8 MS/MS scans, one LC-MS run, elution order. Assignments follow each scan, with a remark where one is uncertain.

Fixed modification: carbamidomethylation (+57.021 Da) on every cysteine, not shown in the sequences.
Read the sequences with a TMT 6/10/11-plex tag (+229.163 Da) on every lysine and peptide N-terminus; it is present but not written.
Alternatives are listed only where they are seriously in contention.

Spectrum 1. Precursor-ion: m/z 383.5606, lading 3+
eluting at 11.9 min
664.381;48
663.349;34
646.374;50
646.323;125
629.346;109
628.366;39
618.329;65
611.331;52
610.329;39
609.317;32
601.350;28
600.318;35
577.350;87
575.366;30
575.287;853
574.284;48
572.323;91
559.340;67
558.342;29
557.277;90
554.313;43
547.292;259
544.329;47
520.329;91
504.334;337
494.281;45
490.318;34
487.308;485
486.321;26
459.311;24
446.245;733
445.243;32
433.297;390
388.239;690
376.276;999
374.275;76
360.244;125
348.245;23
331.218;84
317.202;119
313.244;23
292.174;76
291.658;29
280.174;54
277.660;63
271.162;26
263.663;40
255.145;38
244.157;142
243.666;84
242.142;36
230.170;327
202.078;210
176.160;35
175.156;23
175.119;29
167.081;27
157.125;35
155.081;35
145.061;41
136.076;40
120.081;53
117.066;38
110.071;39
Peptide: SAPSGSGK
P(correct): 0.99
Modifications: only the fixed ones
Formula: C43[13C]8H87N11[15N]2O16
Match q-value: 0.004
Order not fixed by the main ion series: none
Peaks accounted for:
mz,ion
376.276,y1+
433.297,y2+
520.329,y3+
577.350,y4+
664.381,y5+
317.202,b1+
388.239,b2+
572.323,b4+
629.346,b5+
559.340,y4-H2O+
280.174,y4-H2O++
646.374,y5-H2O+
554.313,b4-H2O+
611.331,b5-H2O+
360.244,a2+
544.329,a4+
601.350,a5+
230.170,whole tag

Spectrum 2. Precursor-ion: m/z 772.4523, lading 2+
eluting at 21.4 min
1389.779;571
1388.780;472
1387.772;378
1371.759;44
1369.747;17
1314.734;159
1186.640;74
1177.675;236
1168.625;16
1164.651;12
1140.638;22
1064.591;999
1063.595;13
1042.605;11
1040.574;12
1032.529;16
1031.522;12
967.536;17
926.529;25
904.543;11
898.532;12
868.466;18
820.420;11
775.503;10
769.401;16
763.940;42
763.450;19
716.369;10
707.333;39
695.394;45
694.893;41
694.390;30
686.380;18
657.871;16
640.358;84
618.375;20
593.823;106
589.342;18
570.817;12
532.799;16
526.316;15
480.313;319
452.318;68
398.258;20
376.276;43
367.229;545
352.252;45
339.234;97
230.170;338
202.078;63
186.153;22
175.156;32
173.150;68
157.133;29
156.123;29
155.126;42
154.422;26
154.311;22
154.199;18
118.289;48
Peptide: HIPVVENQK with a sodium ion in place of a proton (+21.982 Da) (unlocalised)
P(correct): 0.90
Peaks accounted for:
mz,ion
376.276,y1+
618.375,y3+
769.401,y4+
868.466,y5+
967.536,y6+
1064.591,y7+
532.799,y7++
1177.675,y8+
589.342,y8++
367.229,b1+
480.313,b2+
775.503,b5+
926.529,b6+
1040.574,b7+
1168.625,b8+
339.234,a1+
452.318,a2+
898.532,a6+
1140.638,a8+
763.450,p-H2O++
763.940,p-NH3++
230.170,whole tag

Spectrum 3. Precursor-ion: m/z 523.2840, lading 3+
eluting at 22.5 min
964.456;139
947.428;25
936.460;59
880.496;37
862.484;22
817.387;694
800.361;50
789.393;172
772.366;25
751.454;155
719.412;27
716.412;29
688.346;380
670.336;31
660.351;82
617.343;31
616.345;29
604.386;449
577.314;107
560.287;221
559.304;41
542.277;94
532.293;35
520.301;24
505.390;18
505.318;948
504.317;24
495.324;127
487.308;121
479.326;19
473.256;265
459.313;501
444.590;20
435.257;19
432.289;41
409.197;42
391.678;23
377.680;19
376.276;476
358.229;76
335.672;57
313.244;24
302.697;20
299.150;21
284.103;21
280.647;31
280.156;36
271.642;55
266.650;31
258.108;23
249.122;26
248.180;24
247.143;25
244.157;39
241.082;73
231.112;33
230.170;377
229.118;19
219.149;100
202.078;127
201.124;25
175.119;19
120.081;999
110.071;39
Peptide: QN[Deamidated]SQEFVEK
P(correct): 0.98
Modifications: deamidation on N2
Formula: C63[13C]8H112N14[15N]2O23
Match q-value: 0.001
Order not fixed by the main ion series: none
Peaks accounted for:
mz,ion
376.276,y1+
505.318,y2+
604.386,y3+
302.697,y3++
751.454,y4+
880.496,y5+
358.229,b1+
473.256,b2+
560.287,b3+
688.346,b4+
817.387,b5+
964.456,b6+
487.308,y2-H2O+
244.157,y2-H2O++
862.484,y5-H2O+
542.277,b3-H2O+
670.336,b4-H2O+
800.361,b5-NH3+
947.428,b6-NH3+
532.293,a3+
660.351,a4+
789.393,a5+
936.460,a6+
201.124,internal VE-CO
219.149,internal FV-CO
229.118,internal VE
247.143,internal FV
258.108,internal QE
120.081,immonium F
230.170,whole tag

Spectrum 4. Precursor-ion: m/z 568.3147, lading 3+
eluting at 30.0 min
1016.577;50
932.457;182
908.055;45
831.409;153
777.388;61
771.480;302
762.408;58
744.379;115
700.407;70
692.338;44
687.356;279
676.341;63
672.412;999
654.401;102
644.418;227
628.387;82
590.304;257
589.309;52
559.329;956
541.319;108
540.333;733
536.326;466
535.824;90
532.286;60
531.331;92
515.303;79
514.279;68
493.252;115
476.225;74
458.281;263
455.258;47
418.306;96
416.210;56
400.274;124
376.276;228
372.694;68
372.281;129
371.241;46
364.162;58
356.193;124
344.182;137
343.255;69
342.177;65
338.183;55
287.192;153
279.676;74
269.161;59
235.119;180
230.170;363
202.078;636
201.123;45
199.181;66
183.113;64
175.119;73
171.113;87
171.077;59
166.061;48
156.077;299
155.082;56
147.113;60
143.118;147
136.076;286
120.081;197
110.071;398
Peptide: IDTIVTSGPPHSLH
P(correct): 0.99
Modifications: only the fixed ones
Formula: C73[13C]4H124N19[15N]O23
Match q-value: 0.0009
Order not fixed by the main ion series: none
Peaks accounted for:
mz,ion
156.077,y1+
269.161,y2+
356.193,y3+
493.252,y4+
590.304,y5+
687.356,y6+
344.182,y6++
744.379,y7+
372.694,y7++
831.409,y8+
416.210,y8++
932.457,y9+
343.255,b1+
458.281,b2+
559.329,b3+
672.412,b4+
771.480,b5+
1016.577,b8+
338.183,y3-H2O+
541.319,b3-H2O+
654.401,b4-H2O+
531.331,a3+
644.418,a4+
155.082,internal GP
183.113,internal VT-H2O
201.123,internal VT
235.119,internal PH
532.286,internal PPHSL
110.071,immonium H
230.170,whole tag

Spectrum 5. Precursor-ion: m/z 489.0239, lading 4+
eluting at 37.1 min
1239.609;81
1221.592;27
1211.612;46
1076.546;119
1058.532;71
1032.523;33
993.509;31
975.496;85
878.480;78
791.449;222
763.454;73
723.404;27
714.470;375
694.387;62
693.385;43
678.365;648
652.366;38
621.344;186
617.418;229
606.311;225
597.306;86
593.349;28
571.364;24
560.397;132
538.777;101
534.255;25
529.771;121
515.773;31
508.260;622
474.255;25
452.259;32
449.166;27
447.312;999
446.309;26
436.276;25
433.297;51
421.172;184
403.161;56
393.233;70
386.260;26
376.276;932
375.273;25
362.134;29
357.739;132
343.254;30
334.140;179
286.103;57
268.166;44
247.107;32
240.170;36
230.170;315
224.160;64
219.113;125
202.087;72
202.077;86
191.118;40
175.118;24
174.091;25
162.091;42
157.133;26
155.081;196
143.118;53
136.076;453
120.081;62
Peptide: YDLGLSDT[Dehydrated]YPGLAK
P(correct): 0.80
Also possible: YDLGLSD[Dehydrated]TYPGLAK, probability 0.05
Peaks accounted for under the best match:
mz,ion
376.276,y1+
447.312,y2+
224.160,y2++
560.397,y3+
617.418,y4+
714.470,y5+
357.739,y5++
393.233,b1+
508.260,b2+
621.344,b3+
678.365,b4+
791.449,b5+
878.480,b6+
993.509,b7+
1076.546,b8+
1239.609,b9+
975.496,b7-H2O+
1058.532,b8-H2O+
1221.592,b9-H2O+
593.349,a3+
763.454,a5+
1211.612,a9+
155.081,internal PG
219.113,internal T[Dehydrated]Y-CO
247.107,internal T[Dehydrated]Y
268.166,internal PGL
286.103,internal SDT[Dehydrated]
362.134,internal DT[Dehydrated]Y
449.166,internal SDT[Dehydrated]Y
136.076,immonium Y
230.170,whole tag

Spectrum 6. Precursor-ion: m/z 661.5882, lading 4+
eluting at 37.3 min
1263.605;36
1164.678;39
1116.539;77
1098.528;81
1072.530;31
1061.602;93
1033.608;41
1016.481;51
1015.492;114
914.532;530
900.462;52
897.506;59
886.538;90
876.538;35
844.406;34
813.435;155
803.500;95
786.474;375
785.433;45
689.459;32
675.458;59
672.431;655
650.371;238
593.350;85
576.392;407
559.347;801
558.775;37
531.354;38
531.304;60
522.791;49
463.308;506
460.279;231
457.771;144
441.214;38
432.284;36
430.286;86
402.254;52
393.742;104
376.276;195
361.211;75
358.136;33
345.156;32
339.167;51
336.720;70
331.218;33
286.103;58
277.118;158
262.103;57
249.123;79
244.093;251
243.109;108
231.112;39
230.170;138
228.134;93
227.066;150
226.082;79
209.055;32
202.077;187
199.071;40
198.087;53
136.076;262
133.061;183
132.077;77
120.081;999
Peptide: TVYGYSDTFFN[Deamidated]GGQSNVISK
P(correct): 0.85
Modifications: deamidation on N11
Formula: C114[13C]8H181N25[15N]2O38
Order not fixed by the main ion series: F10-Q14, S15-N16
Peaks accounted for:
mz,ion
376.276,y1+
463.308,y2+
576.392,y3+
675.458,y4+
876.538,y6+
331.218,b1+
430.286,b2+
593.350,b3+
650.371,b4+
813.435,b5+
900.462,b6+
1015.492,b7+
1116.539,b8+
1263.605,b9+
1098.528,b8-H2O+
243.109,internal GGQ
358.136,internal N[Deamidated]GGQ
120.081,immonium F
136.076,immonium Y
230.170,whole tag

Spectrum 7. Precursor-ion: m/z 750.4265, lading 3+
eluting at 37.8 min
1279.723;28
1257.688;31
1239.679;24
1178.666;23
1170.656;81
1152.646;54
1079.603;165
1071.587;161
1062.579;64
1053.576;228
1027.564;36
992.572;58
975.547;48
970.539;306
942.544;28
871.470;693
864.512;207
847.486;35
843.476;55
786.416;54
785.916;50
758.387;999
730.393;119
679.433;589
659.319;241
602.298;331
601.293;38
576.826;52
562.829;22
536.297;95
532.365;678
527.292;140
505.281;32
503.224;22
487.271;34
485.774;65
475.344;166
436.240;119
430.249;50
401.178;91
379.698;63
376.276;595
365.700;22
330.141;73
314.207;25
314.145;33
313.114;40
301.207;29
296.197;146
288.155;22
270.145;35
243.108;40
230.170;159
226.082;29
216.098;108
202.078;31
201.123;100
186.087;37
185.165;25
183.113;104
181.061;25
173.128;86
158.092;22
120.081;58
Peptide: AEGN[Deamidated]GVIVTVSQNAFGVK
P(correct): 0.90
Modifications: deamidation on N4
Formula: C94[13C]8H167N23[15N]2O31
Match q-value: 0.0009
Order not fixed by the main ion series: N13-A14
Peaks accounted for:
mz,ion
376.276,y1+
475.344,y2+
532.365,y3+
679.433,y4+
864.512,y6+
992.572,y7+
1079.603,y8+
1178.666,y9+
1279.723,y10+
301.207,b1+
430.249,b2+
487.271,b3+
602.298,b4+
659.319,b5+
758.387,b6+
871.470,b7+
970.539,b8+
1071.587,b9+
1170.656,b10+
1257.688,b11+
847.486,y6-NH3+
975.547,y7-NH3+
1062.579,y8-NH3+
1053.576,b9-H2O+
1152.646,b10-H2O+
1239.679,b11-H2O+
730.393,a6+
843.476,a7+
942.544,a8+
158.092,internal NA-CO
173.128,internal VT-CO
183.113,internal VT-H2O
186.087,internal NA
201.123,internal VT
216.098,internal SQ
243.108,internal QN
270.145,internal TVS-H2O
288.155,internal TVS
296.197,internal IVT-H2O
314.145,internal QNA
314.207,internal IVT
330.141,internal SQN
401.178,internal SQNA
120.081,immonium F
230.170,whole tag

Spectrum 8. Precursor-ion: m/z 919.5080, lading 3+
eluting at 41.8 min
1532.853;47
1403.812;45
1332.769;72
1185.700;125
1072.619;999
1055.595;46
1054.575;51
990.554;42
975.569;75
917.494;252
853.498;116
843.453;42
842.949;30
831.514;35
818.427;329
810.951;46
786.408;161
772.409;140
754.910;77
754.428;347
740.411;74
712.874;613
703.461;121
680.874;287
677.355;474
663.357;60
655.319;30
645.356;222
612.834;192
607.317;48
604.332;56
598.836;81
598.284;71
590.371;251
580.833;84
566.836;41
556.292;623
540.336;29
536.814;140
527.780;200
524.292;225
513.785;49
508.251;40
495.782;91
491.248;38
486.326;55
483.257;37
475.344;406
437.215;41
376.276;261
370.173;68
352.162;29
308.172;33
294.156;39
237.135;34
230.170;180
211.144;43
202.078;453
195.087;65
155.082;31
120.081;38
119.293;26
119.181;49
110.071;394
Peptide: GGM[Oxidation]IVDVHGIEAFLPGSQIDVK
P(correct): 0.99
Modifications: oxidation on M3
Formula: C118[13C]8H204N28[15N]2O36S
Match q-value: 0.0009
Order not fixed by the main ion series: G1-M3, V5-D6, G16-S17
Peaks accounted for:
mz,ion
376.276,y1+
475.344,y2+
590.371,y3+
703.461,y4+
831.514,y5+
975.569,y7+
1072.619,y8+
536.814,y8++
1185.700,y9+
1332.769,y10+
1403.812,y11+
1532.853,y12+
491.248,b3+
604.332,b4+
818.427,b6+
917.494,b7+
527.780,b8++
556.292,b9++
612.834,b10++
677.355,b11++
712.874,b12++
786.408,b13++
842.949,b14++
1055.595,y8-NH3+
540.336,b4-CH4SO+
754.428,b6-CH4SO+
853.498,b7-CH4SO+
990.554,b8-CH4SO+
155.082,internal PG
195.087,internal HG
211.144,internal LP
237.135,internal VH
294.156,internal VHG
308.172,internal HGI
352.162,internal DVH
370.173,internal PGSQ
437.215,internal HGIE
483.257,internal PGSQI
598.284,internal PGSQID
110.071,immonium H
120.081,immonium F
230.170,whole tag
843.453,b14++ M+1

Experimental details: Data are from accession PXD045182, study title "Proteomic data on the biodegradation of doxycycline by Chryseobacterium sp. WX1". The specimen is from Chryseobacterium sp. P567. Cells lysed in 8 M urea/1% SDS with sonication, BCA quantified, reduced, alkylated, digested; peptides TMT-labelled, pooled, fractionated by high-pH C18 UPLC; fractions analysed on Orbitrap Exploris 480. Conditions of this sample: strain: WX1; material: cells; time: 24 h; medium: doxycycline degradation medium. Digestion of the proteins employed trypsin. For these measurements the instrument was Orbitrap Exploris 480 and fragmentation was done by HCD.